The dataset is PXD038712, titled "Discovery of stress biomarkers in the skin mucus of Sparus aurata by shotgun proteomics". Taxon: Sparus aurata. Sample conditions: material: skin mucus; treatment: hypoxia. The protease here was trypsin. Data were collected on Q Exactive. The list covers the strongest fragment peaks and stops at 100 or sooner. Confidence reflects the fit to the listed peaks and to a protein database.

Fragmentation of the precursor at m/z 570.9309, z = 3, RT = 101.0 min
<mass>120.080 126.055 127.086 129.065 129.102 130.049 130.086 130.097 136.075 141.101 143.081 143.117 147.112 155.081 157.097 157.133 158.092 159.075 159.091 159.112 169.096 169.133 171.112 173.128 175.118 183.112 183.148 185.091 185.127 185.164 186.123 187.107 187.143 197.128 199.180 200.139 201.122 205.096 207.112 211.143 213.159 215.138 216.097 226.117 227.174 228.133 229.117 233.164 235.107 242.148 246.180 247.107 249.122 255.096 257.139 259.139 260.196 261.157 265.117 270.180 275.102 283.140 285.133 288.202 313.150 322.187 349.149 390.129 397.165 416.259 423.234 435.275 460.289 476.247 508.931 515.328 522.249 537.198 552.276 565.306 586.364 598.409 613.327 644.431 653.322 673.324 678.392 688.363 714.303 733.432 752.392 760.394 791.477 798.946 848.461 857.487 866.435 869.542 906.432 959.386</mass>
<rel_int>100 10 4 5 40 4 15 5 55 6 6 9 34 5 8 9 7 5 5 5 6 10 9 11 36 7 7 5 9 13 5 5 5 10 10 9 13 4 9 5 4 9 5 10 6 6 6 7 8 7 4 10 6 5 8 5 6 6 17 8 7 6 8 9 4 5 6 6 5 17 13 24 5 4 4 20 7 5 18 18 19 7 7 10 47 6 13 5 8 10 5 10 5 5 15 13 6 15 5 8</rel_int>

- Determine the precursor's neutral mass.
  M = (m/z − 1.00728) × 3 = 1709.771 Da.

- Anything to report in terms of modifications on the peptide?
  Yes, carbamidomethylation on C2 and oxidation on M5.

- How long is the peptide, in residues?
  Its length is 14 residues.

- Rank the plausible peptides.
  VC(cam)HLM(ox)GMNVTEFTR
How sure: 85%
Close rivals: VC(cam)HLMGM(ox)NVTEFTR - 10%
The peaks do not settle the modification site.

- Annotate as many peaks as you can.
  175.118 is y1, 423.234 is y3, 552.276 is y4, 653.322 is y5, 752.392 is y6, 866.435 is y7, 397.165 is b3, 714.303 is b6, 959.386 is b8, 158.092 is y1-NH3, 259.139 is y2-NH3, 120.080 is F immonium

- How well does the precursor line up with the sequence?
  Referenced to the computed m/z of 570.9302, the error is +1.2 ppm.

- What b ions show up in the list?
  b3, b6 and b8.

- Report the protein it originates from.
  Myosin-9 (MYH9, A0A671YF00), residues 370 to 383.